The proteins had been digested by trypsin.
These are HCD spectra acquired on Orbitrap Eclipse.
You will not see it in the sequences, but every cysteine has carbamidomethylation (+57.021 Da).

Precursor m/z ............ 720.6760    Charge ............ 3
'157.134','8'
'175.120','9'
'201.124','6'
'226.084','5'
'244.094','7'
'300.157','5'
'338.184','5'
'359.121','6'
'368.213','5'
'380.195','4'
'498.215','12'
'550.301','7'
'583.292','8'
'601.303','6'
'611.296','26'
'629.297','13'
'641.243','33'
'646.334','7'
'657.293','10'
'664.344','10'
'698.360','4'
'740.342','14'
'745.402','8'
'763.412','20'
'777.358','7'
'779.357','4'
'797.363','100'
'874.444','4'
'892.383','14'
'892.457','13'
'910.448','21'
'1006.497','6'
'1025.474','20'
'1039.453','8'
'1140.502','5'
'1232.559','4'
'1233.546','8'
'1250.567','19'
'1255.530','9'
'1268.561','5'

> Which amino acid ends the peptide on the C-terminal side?
R, that is, arginine.

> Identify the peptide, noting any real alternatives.
ELHK[+42.0106]NVENEDIGELCYR (0.99)

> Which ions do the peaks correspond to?
797.363: y6
611.296: y4
910.448: y7
1025.474: y8
763.412: b6
1250.567: b10
740.342: y5
892.457: b7
498.215: y3
664.344: b5
175.120: y1
1233.546: b10-NH3
745.402: b6-H2O
550.301: b4
646.334: b5-H2O
244.094: int. EN
1006.497: b8
359.121: int. NED
338.184: y2
226.084: int. EN-H2O
1268.561: y10
300.157: int. IGE
874.444: b7-H2O
779.357: y6-H2O
380.195: b3
1232.559: b10-H2O

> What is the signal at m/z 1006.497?
The signal at m/z 1006.497 is annotated b8: the first 8 residues (ELHKNVEN), charge 1+.